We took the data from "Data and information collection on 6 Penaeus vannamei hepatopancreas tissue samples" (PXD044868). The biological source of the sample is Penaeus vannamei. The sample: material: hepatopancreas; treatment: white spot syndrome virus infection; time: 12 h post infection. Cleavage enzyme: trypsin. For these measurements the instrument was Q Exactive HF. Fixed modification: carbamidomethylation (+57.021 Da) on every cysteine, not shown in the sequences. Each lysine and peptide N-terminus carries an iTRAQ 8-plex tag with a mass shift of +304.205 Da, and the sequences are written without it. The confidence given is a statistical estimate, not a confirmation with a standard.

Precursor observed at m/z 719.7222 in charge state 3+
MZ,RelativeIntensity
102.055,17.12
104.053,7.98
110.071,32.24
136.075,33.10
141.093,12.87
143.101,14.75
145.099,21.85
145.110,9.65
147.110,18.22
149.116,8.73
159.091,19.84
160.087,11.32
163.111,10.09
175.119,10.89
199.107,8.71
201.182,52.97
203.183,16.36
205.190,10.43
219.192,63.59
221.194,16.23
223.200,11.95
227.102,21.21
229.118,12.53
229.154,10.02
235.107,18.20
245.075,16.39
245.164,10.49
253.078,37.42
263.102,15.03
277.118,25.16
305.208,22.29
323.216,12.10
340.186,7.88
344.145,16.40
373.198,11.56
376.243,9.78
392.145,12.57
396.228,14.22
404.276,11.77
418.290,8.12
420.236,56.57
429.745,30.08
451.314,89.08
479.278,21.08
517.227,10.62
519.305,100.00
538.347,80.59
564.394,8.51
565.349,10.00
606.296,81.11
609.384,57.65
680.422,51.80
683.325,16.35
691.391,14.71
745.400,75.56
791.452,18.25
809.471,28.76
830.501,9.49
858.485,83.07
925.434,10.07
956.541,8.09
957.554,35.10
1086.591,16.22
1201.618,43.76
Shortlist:
1) DVPELVEDFEAASK - confident
PTMs: only the fixed ones
Chemical formula: C82[13C]14H153N21[15N]2O32
Calculated monoisotopic mass: 2156.1462 Da
Explained intensity: 55%
Bond coverage: 11 of 13
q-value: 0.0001
Measured neutral mass: 2156.145 Da
Specificity: one end was not made by the enzyme
Residues the ladder does not order: P3-E4, F9-E10
Peak annotations:
* 519.305 = b2
* 451.314 = y1
* 858.485 = b5
* 538.347 = y2
* 745.400 = b4
* 609.384 = y3
* 420.236 = b1
* 680.422 = y4
* 1201.618 = b8
* 957.554 = b6
* 277.118 = int(FE)
* 227.102 = int(PE)
* 791.452 = y5-H2O
* 235.107 = int(DF-CO)
* 102.055 = imm. E
* 344.145 = int(VED)
* 245.075 = int(ED)
* 683.325 = int(PELVED)
* 1086.591 = b7
* 263.102 = int(DF)
* 396.228 = y5-H2O++
* 392.145 = int(EDF)
* 229.118 = int(VE)
* 199.107 = int(PE-CO)
* 340.186 = int(PEL)